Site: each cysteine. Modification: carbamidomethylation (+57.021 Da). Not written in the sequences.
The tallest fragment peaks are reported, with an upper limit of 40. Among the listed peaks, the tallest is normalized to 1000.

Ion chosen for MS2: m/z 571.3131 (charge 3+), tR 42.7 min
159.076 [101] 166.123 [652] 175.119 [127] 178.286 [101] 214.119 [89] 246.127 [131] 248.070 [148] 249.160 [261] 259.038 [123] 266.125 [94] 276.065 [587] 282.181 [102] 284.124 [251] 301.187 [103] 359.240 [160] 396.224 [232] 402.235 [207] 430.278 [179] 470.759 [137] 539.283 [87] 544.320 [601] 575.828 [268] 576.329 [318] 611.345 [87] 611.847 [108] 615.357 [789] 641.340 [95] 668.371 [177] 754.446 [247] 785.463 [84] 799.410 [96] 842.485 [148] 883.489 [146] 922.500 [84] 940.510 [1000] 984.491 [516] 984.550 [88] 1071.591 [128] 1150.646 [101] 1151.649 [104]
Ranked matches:
  YIGAHVSAAGGLANAAIR (secure, 99%)
Precursor mass error: +0.5 ppm | Matched intensity: 37% | Backbone bonds with an ion: 11 of 17 | Protein match: Probable endonuclease 4 (nfo, P0A6C2) | Location: 3-20 | Taxon: Escherichia coli | Neutral mass: 1710.917 Da | Order not shown by the fragments: Y1-V6, A16-I17
Fragment annotation:
159.076 [101][n/a] 166.123 [652][n/a] 175.119 [127][y1+] 178.286 [101][n/a] 214.119 [89][n/a] 246.127 [131][n/a] 248.070 [148][n/a] 249.160 [261][a2+] 259.038 [123][n/a] 266.125 [94][int GAH] 276.065 [587][n/a] 282.181 [102][n/a] 284.124 [251][n/a] 301.187 [103][n/a] 359.240 [160][y3+] 396.224 [232][n/a] 402.235 [207][n/a] 430.278 [179][y4+] 470.759 [137][n/a] 539.283 [87][n/a] 544.320 [601][y5+] 575.828 [268][n/a] 576.329 [318][n/a] 611.345 [87][n/a] 611.847 [108][n/a] 615.357 [789][y6+] 641.340 [95][b6+] 668.371 [177][n/a] 754.446 [247][n/a] 785.463 [84][y8+] 799.410 [96][b8+] 842.485 [148][y9+] 883.489 [146][n/a] 922.500 [84][n/a] 940.510 [1000][n/a] 984.491 [516][b11+] 984.550 [88][y11+] 1071.591 [128][y12+] 1150.646 [101][n/a] 1151.649 [104][n/a]

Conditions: Species sampled: Escherichia coli. Sample details: run type: fraction series; strain: K12; material: affinity pull-down eluate from cell lysate; genotype: SPA-tagged rpoB; treatment: anti-FLAG pull-down, bait RpoB; extract: sulfo-SDA crosslinked tryptic peptides, peptide size exclusion fraction; fraction: SEC fraction 10. Cleavage enzyme: trypsin. The mass spectrometer used for acquisition was Orbitrap Fusion Lumos.